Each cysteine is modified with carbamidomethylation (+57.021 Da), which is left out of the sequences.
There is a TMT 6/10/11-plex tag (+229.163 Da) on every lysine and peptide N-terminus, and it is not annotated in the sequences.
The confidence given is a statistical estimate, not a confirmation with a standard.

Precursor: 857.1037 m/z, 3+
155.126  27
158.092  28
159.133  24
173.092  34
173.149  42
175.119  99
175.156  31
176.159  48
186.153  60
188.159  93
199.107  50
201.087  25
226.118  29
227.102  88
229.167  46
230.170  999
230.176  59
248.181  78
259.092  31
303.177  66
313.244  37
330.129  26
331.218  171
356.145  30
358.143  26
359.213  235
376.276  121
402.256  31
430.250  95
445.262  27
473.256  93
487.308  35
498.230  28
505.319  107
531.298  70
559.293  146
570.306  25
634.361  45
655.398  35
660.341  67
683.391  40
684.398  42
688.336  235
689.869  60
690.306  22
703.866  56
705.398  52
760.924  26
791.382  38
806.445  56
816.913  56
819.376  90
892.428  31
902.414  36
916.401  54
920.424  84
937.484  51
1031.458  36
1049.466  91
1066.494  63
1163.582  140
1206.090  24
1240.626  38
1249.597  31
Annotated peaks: 173.092 = TA internal; 199.107 = PE-CO internal; 201.087 = AE internal; 227.102 = PE internal; 230.170 = whole tag; 259.092 = EE internal; 330.129 = AEE internal; 331.218 = a1+; 358.143 = PEM internal; 359.213 = b1+; 376.276 = y1+; 402.256 = a2+; 430.250 = b2+; 487.308 = y2-H2O+; 505.319 = y2+; 531.298 = a3+; 559.293 = b3+; 634.361 = y3+; 660.341 = a4+; 688.336 = b4+; 703.866 = b8++; 705.398 = y4+; 760.924 = y9++; 791.382 = a5+; 806.445 = y5+; 816.913 = b10++; 819.376 = b5+; 892.428 = a6+; 902.414 = b6-H2O+; 920.424 = b6+; 937.484 = y6+; 1031.458 = b7-H2O+; 1049.466 = b7+; 1163.582 = y8+
Best match: EAEEMTEKPEMTAEEK 99%
PTMs: only the fixed ones | Chemical formula: C100[13C]12H184N21[15N]3O39S2 | Monoisotopic mass: 2568.2908 Da | Bond coverage: 14 of 15 | Protein match: Cilia- and flagella-associated protein 36 (Cfap36, Q4V8E4) | Measured neutral mass: 2568.289 Da | Residues whose order the peaks leave open: P9-E10

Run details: The specimen is from Rattus norvegicus. Recorded for this sample: material: whole brain. For digestion, trypsin was used. Fragmentation was carried out by HCD, with Orbitrap Fusion as the instrument.